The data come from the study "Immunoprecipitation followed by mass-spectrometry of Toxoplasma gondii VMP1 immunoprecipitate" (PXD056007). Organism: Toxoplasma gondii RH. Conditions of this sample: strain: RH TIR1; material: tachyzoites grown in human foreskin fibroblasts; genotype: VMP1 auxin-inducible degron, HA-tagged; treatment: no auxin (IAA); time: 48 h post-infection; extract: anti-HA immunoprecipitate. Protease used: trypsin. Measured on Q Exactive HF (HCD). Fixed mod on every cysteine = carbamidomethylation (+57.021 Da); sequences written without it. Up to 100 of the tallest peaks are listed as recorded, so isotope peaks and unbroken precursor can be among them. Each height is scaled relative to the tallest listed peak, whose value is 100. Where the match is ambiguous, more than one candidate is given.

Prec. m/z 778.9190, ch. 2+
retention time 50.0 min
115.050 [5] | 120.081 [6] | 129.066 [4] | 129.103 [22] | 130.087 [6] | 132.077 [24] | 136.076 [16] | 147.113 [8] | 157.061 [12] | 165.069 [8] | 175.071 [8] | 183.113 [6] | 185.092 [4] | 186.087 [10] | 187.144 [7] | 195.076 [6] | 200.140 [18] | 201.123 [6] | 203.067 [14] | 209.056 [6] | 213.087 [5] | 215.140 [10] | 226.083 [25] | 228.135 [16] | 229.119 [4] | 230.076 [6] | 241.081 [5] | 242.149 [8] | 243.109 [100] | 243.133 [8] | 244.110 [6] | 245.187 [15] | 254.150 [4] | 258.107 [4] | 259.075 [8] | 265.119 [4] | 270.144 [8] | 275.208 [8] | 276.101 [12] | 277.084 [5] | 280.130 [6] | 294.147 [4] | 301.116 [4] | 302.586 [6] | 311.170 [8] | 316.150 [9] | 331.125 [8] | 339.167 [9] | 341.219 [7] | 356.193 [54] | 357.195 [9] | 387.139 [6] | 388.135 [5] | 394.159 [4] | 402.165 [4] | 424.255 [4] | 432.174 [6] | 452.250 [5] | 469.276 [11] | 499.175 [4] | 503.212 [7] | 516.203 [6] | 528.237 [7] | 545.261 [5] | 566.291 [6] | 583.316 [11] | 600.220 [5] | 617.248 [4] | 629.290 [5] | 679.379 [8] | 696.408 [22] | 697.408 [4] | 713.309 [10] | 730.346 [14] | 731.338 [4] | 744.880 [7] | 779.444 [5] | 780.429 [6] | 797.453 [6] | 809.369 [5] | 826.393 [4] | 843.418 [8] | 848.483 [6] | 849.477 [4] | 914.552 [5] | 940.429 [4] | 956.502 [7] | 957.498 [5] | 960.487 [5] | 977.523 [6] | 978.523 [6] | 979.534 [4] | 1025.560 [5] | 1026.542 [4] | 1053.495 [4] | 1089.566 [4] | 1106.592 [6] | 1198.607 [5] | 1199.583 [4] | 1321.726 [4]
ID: NQILNLTTDNANIL, probability 99%
PTMs: none
Matched intensity: 39%
Precursor neutral mass: 1555.823 Da
Residues whose order the peaks leave open: N1-Q2, T8-A11
Marked peaks: 245.187 [y2]; 243.109 [b2]; 356.193 [b3]; 469.276 [b4]; 583.316 [b5]; 696.408 [b6]; 797.453 [b7]; 1198.607 [b11]; 341.219 [y3-H2O]; 843.418 [y8-H2O]; 956.502 [y9-H2O]; 226.083 [b2-NH3]; 339.167 [b3-NH3]; 452.250 [b4-NH3]; 566.291 [b5-NH3]; 679.379 [b6-NH3]; 301.116 [int DNA]; 331.125 [int TDN]; 402.165 [int TDNA]; 432.174 [int TTDN]; 244.110 [b2+i]; 357.195 [b3+i]; 697.408 [b6+i]; 957.498 [y9-H2O+i]